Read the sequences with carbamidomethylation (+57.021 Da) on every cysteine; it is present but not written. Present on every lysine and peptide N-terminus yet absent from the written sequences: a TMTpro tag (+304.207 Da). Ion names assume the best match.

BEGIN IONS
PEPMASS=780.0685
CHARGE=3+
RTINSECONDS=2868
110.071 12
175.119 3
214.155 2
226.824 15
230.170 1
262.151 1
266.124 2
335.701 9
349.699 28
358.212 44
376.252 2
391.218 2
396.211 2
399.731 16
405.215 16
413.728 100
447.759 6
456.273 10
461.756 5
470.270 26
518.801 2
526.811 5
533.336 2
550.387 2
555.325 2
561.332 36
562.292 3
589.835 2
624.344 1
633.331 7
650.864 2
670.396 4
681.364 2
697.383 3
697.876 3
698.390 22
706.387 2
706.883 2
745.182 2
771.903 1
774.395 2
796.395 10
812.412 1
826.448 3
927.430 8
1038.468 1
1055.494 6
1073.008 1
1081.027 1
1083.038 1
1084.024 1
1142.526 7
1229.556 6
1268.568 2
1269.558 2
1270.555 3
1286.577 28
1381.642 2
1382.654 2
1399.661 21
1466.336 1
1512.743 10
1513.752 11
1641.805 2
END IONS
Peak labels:
ion	m/z
y1	175.119
y2	262.151
y5	562.292
y6	633.331
y7	796.395
y8	927.430
y9	1055.494
y10	1142.526
y11	1229.556
y12	1286.577
y13	1399.661
y14	1512.743
b1	376.252
b3	561.332
b4	698.390
b4++	349.699
b5	826.448
b5++	413.728
b6++	470.270
b7++	526.811
b8++	555.325
b11++	706.387
b12++	771.903
y9-NH3	1038.468
y12-H2O	1268.568
y12-NH3	1269.558
y13-H2O	1381.642
b4-NH3	681.364
b5-NH3++	405.215
b6-NH3++	461.756
b9-H2O++	589.835
b11-H2O++	697.383
b11-NH3++	697.876
a3	533.336
a4	670.396
precursor-NH3+++	774.395
int HQ	266.124
H immonium	110.071
b11++ isotope	706.883
y12-NH3 isotope	1270.555
y13-H2O isotope	1382.654
y14 isotope	1513.752
Peptide call: AANHQIIGSSQMYATAQSR - high
Molecular formula: C92[13C]7H161N29[15N]2O32S | Theoretical neutral mass: 2337.1820 Da | Measured neutral mass: 2337.184 Da

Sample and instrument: Proteolysis was carried out with trypsin. Which instrument? Orbitrap Fusion Lumos.